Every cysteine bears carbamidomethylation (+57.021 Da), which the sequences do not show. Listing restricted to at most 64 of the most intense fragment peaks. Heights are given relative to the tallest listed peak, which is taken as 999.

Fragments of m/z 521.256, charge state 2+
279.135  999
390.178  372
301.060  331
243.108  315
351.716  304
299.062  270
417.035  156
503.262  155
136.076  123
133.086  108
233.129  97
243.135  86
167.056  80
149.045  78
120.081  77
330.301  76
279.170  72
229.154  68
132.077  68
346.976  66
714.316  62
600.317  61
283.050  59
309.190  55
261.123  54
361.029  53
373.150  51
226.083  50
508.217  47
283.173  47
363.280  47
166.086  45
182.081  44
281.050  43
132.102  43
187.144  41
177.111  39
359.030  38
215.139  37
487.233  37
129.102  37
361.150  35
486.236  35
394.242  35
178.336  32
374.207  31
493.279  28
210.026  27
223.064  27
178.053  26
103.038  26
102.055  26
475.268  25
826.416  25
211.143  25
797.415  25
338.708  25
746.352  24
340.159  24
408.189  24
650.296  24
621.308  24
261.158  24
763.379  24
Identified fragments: 279.135 (y2) | 390.178 (b3) | 243.108 (b2) | 503.262 (b4) | 136.076 (imm. Y) | 120.081 (imm. F) | 600.317 (b5) | 261.123 (y2-H2O) | 373.150 (b3-NH3) | 226.083 (b2-NH3) | 182.081 (y1) | 486.236 (b4-NH3) | 374.207 (internal-LPY) | 475.268 (a4) | 211.143 (internal-LP) | 746.352 (b6-NH3) | 261.158 (internal-FL) | 763.379 (b6)
Sequence: NQFLPYPY
Probability: 99%
PTMs: none
Calculated mass: 1040.4967 Da
Backbone bonds with an ion: 6 of 7
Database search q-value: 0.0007
From protein: Kappa-casein (CSN3, P02668)
Location: 74-81
Measured neutral mass: 1040.497 Da

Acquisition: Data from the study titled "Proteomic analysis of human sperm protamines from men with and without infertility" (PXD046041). Species of origin: Homo sapiens. Conditions of this sample: material: sperm; extract: acid-extracted protamines, gel bands of protamine 1 and 2. Proteins were subjected to digestion with chymotrypsin. The instrument was Orbitrap Fusion Lumos.